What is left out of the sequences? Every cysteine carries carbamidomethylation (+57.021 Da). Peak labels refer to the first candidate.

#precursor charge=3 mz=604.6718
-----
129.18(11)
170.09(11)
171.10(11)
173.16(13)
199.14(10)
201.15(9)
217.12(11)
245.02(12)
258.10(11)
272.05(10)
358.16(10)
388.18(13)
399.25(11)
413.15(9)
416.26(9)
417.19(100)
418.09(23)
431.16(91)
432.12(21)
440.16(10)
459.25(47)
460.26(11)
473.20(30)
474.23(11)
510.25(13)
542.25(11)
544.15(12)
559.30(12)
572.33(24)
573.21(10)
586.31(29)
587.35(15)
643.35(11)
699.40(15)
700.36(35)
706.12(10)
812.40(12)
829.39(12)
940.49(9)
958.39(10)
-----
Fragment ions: {"272.05": "y2-NH3", "459.25": "y4", "460.26": "y4 isotope", "572.33": "y5", "573.21": "y5 isotope", "643.35": "y6", "700.36": "y7", "706.12": "b14++ or y13++", "812.40": "y8-NH3", "829.39": "y8", "940.49": "y9-NH3"}
Proposed sequence: GVPFLDLIQEGALGLNR (prob. 0.90)
PTMs: none; Calculated monoisotopic mass: 1810.9941 Da; Explained intensity: 26%; Backbone bonds with an ion: 5 of 16; Order taken from the database: G1-Q9, G14-R17

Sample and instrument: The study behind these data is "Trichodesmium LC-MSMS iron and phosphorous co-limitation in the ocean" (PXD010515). The sample material stems from Trichodesmium erythraeum IMS101. Sample conditions: strain: IMS101. Enzymatic digestion was performed using trypsin. Spectra were acquired on Orbitrap Fusion. Fragment masses are of low resolution, good to about 0.5 m/z.